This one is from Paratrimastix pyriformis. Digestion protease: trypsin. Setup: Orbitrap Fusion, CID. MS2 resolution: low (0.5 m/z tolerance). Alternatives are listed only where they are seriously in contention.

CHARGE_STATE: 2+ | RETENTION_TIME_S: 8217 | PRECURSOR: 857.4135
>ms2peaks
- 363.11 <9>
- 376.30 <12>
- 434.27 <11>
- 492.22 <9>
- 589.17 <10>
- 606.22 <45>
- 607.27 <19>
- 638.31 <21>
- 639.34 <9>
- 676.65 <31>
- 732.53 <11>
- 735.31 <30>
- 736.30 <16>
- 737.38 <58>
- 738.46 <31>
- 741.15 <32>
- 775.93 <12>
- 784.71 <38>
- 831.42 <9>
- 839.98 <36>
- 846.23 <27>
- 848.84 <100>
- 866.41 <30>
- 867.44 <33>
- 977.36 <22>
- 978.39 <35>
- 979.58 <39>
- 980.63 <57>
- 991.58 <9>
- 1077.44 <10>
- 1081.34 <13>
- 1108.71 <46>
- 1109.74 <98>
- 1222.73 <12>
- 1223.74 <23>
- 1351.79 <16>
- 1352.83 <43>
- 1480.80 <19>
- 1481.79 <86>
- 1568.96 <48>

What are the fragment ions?
y3+ 363.11
y4+ 492.22
y5+ 606.22
y6+ 735.31
y8+ 977.36
y10+ 1223.74
b2+ 434.27
b4+ 638.31
b5+ 737.38
b6+ 866.41
b7+ 979.58
b8+ 1108.71
b9+ 1222.73
b10+ 1351.79
b11+ 1480.80
y5-NH3+ 589.17
y7-NH3+ 831.42
precursor-H2O++ 848.84
y5+ M+1 607.27
b4+ M+1 639.34
y6+ M+1 736.30
b5+ M+1 738.46

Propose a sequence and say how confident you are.
[TMT6plex]-GFGFVELENEESQ
Match confidence: very high

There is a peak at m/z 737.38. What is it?
The annotation at m/z 737.38 is b5+, which stands for the first 5 residues (GFGFV), charge 1+.

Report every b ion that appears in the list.
b2, b4, b5, b6, b7, b8, b9, b10 and b11.

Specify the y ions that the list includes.
y3, y4, y5, y6, y8 and y10.